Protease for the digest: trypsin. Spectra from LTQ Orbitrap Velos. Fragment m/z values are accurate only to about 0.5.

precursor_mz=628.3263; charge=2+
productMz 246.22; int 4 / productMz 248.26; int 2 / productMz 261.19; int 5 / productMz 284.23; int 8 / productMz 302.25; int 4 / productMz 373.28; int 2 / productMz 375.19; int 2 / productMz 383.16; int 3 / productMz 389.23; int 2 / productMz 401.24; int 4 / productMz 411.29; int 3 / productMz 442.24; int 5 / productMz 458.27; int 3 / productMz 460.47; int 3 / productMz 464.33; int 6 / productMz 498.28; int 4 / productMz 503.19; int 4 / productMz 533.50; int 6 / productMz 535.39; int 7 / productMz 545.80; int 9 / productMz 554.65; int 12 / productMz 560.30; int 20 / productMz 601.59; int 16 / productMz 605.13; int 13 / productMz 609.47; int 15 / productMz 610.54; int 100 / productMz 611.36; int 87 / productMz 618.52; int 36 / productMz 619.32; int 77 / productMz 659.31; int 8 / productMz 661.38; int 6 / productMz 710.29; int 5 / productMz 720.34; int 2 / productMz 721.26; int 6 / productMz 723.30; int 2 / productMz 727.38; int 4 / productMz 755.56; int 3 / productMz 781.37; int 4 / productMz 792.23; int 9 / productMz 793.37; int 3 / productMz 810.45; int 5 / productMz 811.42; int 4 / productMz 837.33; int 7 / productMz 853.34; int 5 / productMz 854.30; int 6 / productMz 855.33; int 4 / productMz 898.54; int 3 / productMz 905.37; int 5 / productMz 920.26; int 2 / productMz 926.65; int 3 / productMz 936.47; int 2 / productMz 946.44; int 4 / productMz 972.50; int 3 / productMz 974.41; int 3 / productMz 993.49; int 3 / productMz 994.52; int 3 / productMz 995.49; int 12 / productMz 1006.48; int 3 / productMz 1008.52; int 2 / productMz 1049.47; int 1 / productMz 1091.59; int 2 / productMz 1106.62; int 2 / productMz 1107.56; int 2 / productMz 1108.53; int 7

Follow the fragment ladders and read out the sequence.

Precursor m/z 628.3263 at 2+ works out to 1254.638 Da neutral mass.

y-ion ladder, read starting at the C-terminus, from H2O plus a proton (19.018):
y2 261.19: +242.17 = perhaps E + L/I, or K/Q + N (order unknown)
y3 389.23: +128.04 = K/Q
y(n) 721.26: +332.03 = a gap that this step does not resolve
y(n) 792.23: +70.97 = A
y(n) 905.37: +113.14 = L/I
y(n) 1006.48: +101.11 = T
Subtracting the last y ion from MH+: 249.17 = a gap that this step does not resolve

From a start of one proton (1.007), the b ions read from the N-terminal end:
b(n) 464.33: +463.32 = a gap that this step does not resolve
b(n) 535.39: +71.06 = A
b(n) 810.45: +275.06 = perhaps C(+57.02) + D, or F + K/Q, or K/Q + M(+15.99) (order unknown)
b(n) 995.49: +185.04 = perhaps A + N, or G + K/Q (order unknown)
b(n) 1108.53: +113.04 = L/I
From the final b ion to the whole peptide (MH+ minus water): 129.10 = E

From b 810.45, y 389.23 and the neutral mass: 56.97 = G

Sequence with mass gaps: (249.17 Da)TLA(275.06 Da)G(K/Q)LE. Each L may be isoleucine.

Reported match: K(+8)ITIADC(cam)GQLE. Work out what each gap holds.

The gap of 249.17 is K(+8)I, calculated 249.193.
The gap of 275.06 is DC(cam), calculated 275.058.
Peptide mass: 1254.637 Da (calculated).

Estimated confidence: very strong, 99%
Marked peaks: y_2 = 261.19, y_3 = 389.23, b_4 = 464.33, b_5 = 535.39, b_10-H2O++ = 545.80, b_10++ = 554.65, p-H2O++ = 619.32, y_6 = 721.26, y_7 = 792.23, b_7 = 810.45, y_8 = 905.37, b_9 = 995.49, y_9 = 1006.48, b_10-NH3 = 1091.59, b_10 = 1108.53